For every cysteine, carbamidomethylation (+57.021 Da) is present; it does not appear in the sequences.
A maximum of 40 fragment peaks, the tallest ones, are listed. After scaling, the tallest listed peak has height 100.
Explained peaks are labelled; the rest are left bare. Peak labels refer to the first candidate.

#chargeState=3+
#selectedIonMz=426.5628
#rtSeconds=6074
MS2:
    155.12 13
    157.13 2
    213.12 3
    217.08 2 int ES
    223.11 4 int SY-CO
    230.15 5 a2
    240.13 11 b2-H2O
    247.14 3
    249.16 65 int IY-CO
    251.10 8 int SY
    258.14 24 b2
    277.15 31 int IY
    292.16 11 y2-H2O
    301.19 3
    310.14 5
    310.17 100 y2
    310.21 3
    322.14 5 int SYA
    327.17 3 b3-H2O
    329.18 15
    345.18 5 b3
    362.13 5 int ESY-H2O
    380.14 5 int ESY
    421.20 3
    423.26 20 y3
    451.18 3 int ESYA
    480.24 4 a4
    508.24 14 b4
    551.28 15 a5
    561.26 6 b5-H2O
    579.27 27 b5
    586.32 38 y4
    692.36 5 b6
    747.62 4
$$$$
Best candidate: KESYAIYIYK
Match confidence: confident, 99%
Intensity explained: 88%; Order taken from the database: K1-E2, Y9-K10

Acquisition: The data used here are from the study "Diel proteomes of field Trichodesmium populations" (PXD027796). The sample: organism: Trichodesmium; material: colonies of mixed morphology; setting: open ocean surface, subtropical Atlantic; extract: SDS protein extract, tryptic digest. The digesting enzyme was trypsin. The mass spectrometer was Q Exactive HF.